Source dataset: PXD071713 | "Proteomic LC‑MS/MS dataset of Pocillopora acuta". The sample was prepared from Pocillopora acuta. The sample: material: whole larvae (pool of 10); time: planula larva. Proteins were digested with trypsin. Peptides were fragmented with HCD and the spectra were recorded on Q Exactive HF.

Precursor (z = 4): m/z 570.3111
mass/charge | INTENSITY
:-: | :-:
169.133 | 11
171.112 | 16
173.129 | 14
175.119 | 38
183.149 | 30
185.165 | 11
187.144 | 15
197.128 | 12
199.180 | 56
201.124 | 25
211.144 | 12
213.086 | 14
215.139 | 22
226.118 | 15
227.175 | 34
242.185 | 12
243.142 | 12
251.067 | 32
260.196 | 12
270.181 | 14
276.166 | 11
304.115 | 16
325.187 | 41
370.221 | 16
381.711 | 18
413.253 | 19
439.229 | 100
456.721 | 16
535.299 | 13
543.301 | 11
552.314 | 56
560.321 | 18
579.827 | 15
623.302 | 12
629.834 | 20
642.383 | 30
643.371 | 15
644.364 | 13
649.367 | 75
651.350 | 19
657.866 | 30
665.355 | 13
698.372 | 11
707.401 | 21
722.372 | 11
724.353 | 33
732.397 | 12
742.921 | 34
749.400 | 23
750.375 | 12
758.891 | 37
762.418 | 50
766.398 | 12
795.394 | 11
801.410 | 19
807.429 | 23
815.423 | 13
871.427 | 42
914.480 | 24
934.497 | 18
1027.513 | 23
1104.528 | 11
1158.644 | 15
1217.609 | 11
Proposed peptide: NKGLFTADQQLKGDLPIYTR
Probability correct: 99%
Next best: none found
Bonds covered: 11 of 19
Interpreted peaks: 175.12 y1, 276.17 y2, 439.23 y3, 552.31 y4, 649.37 y5, 325.19 y5²⁺, 934.50 y8, 243.14 b2, 413.25 b4, 560.32 b5, 732.40 b7, 758.89 b14²⁺, 1158.64 y10-NH3, 579.83 y10-NH3²⁺, 643.37 y11-H2O²⁺, 707.40 y12-H2O²⁺, 226.12 b2-NH3, 750.38 b14-NH3²⁺